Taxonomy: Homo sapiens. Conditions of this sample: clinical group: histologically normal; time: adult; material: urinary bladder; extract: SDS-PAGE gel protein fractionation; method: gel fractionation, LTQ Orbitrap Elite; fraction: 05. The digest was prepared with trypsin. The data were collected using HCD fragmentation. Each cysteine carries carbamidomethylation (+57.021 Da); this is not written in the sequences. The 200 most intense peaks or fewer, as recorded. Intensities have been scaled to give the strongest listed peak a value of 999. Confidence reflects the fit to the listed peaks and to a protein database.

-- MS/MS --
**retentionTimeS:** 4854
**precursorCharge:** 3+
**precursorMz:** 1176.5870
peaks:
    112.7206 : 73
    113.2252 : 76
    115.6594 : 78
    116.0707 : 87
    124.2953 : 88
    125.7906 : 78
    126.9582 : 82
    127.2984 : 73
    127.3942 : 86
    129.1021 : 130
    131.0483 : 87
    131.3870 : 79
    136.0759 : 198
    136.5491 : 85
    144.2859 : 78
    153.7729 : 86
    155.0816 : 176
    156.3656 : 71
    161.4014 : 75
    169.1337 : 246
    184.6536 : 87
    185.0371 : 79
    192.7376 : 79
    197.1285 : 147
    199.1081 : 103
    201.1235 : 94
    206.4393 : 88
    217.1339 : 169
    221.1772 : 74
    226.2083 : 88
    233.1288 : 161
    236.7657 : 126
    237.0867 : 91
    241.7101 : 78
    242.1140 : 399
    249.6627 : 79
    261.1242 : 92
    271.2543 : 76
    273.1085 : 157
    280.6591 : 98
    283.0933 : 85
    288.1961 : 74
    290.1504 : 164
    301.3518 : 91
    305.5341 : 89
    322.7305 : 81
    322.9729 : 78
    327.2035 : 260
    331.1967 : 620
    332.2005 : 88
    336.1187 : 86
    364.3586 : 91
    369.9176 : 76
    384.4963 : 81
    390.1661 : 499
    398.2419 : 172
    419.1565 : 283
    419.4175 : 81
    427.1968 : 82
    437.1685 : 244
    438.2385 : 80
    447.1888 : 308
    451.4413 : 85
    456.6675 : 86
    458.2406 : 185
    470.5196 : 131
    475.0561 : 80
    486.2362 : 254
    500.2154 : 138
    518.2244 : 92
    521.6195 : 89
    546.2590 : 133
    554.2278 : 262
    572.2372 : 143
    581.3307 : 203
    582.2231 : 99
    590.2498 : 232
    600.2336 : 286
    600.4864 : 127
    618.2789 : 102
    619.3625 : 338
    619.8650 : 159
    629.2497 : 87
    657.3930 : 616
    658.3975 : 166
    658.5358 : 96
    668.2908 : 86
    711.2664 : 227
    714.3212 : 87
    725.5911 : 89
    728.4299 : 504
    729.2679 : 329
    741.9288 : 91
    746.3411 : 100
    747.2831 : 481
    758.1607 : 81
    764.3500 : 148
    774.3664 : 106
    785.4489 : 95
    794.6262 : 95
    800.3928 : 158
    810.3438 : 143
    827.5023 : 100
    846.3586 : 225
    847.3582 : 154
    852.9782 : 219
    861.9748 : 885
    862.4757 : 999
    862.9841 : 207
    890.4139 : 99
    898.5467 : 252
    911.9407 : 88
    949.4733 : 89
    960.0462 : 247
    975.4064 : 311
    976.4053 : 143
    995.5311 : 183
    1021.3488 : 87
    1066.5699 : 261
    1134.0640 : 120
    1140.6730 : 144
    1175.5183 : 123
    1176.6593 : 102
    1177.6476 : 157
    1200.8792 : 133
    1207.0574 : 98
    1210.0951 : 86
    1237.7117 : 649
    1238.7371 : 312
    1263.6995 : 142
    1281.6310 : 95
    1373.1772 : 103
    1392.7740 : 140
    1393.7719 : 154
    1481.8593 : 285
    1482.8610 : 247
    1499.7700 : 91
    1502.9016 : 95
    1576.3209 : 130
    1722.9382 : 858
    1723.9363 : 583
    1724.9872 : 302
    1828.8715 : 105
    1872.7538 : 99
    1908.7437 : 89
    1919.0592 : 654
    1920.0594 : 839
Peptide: (ac)-EEGPYEVEVTYDGVPVPGSPFPLEAVAPTKPSK
ID confidence: 0.90
Elemental formula: C162H243N35O53
Calculated monoisotopic mass: 3526.7395 Da
Precursor error: -0.1 ppm
Matched intensity: 59%
Taxon: Homo sapiens
Order not fixed by the main ion series: E1-E6, V9-V14, P15-V16, P17-S19, P20-F21, L23-E24, P28-K30, P31-K33
Ions assigned: 331.1967 y(3), 657.3930 y(6), 728.4299 y(7), 827.5023 y(8), 898.5467 y(9), 1140.6730 y(11), 1237.7117 y(12), 619.3625 y(12) 2+, 1481.8593 y(14), 1722.9382 y(17), 861.9748 y(17) 2+, 1919.0592 y(19), 960.0462 y(19) 2+, 747.2831 b(6), 846.3586 b(7), 975.4064 b(8), 129.1021 y(1)-H2O, 852.9782 y(17)-H2O 2+, 283.0933 b(2)-H2O, 437.1685 b(4)-H2O, 600.2336 b(5)-H2O, 729.2679 b(6)-H2O, 273.1085 a(2), 155.0816 int(GP), 169.1337 int(VP-CO), 197.1285 int(VP), 199.1081 int(PT), 201.1235 int(VT), 233.1288 int(PY-CO), 242.1140 int(PGS), 261.1242 int(PY), 327.2035 int(PTK), 336.1187 int(YDG), 390.1661 int(PYE), 398.2419 int(APTK), 438.2385 int(PVPGS), 447.1888 int(EGPY), 486.2362 int(PGSPF), 581.3307 int(PLEAVA), 618.2789 int(PYEVE), 136.0759 Imm-Y, 332.2005 y(3) 13C, 619.8650 y(12) 2+ 13C, 658.3975 y(6) 13C, 847.3582 b(7) 13C, 862.4757 y(17) 2+ 13C, 862.9841 y(17) 2+ 13C2, 976.4053 b(8) 13C, 1482.8610 y(14) 13C, 1723.9363 y(17) 13C, 1920.0594 y(19) 13C